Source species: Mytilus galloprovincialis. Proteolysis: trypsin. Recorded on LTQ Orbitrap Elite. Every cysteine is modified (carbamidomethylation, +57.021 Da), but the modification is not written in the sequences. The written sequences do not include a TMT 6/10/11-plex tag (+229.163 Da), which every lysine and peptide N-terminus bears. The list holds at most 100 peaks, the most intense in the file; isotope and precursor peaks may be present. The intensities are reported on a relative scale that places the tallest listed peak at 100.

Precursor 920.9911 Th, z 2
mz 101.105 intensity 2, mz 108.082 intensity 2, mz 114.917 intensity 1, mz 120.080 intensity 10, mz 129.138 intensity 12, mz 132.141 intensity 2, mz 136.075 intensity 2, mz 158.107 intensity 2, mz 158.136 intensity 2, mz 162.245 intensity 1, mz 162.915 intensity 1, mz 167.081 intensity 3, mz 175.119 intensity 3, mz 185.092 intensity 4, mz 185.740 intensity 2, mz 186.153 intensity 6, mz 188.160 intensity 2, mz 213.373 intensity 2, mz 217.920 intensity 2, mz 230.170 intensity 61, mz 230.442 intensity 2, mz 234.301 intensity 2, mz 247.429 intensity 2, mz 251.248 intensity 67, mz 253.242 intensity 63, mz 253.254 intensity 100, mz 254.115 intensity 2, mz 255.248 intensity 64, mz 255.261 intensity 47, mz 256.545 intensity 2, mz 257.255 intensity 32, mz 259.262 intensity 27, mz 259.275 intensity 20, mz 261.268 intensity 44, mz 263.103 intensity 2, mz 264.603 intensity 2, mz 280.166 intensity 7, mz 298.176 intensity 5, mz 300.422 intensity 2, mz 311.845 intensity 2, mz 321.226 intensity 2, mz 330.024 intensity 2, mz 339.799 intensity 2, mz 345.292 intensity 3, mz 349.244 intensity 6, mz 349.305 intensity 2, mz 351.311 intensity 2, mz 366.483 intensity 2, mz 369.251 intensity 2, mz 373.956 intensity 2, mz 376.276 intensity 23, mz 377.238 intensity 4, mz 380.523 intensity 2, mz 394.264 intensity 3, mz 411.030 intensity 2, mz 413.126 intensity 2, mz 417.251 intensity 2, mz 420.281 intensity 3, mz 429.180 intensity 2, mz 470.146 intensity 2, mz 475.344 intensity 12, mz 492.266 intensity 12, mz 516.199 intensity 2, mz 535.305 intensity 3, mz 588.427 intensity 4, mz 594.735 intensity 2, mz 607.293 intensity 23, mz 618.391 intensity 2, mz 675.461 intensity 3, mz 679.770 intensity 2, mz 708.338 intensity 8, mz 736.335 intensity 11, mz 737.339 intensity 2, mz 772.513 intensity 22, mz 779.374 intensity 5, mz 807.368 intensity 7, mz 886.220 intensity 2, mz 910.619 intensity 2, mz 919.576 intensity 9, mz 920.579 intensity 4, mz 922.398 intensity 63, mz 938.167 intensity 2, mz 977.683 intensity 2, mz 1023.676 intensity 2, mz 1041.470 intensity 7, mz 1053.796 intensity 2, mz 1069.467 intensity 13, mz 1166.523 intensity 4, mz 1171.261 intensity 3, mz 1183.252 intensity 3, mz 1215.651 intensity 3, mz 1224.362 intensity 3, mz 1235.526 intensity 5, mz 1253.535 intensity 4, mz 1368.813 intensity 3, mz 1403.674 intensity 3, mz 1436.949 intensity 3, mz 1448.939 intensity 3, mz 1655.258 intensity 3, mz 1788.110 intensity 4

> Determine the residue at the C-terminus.
K (lysine).

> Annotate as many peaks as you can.
y1 at 376.276, y2 at 475.344, y3 at 588.427, y4 at 675.461, y5 at 772.513, b1 at 377.238, b2 at 492.266, b3 at 607.293, b4 at 736.335, b5 at 807.368, b7 at 1069.467, b8 at 1166.523, a1 at 349.244, a4 at 708.338, a5 at 779.374, a7 at 1041.470, F immonium at 120.080, tag ion at 230.170, tag reporter at 129.138, b4 13C at 737.339

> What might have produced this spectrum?
FDDEADFPSLVK
Certainty: 0.99
Other candidates: nothing close